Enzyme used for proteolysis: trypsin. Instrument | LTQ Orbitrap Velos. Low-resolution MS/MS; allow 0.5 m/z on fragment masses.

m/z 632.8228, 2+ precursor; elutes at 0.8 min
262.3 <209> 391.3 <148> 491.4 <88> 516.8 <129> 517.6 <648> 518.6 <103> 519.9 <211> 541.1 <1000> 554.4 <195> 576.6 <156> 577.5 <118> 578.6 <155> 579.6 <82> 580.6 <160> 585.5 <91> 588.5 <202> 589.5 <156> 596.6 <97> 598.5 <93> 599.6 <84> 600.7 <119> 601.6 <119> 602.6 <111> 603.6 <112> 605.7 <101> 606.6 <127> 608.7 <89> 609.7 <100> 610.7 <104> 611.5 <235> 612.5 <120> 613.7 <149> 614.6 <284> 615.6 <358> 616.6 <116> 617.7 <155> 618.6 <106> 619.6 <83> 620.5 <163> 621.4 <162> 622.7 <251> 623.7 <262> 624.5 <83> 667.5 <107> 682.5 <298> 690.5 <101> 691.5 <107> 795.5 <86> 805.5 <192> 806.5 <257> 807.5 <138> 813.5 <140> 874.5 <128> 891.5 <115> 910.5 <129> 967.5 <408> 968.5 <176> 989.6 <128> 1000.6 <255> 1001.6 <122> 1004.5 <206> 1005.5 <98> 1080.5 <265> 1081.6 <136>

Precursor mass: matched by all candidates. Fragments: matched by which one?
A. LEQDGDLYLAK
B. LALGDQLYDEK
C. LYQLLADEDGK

B, i.e. LALGDQLYDEK. Tally of matched b and y ions: 1 for A, 12 for B and 2 for C.

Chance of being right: 0.99
Labelled peaks: 391.3 y_3+; 541.1 y_9++; 554.4 y_4+; 598.5 b_6+; 667.5 y_5+; 795.5 y_6+; 874.5 b_8+; 910.5 y_7+; 967.5 y_8+; 968.5 y_8+ M+1; 989.6 b_9+; 1080.5 y_9+; 1081.6 y_9+ M+1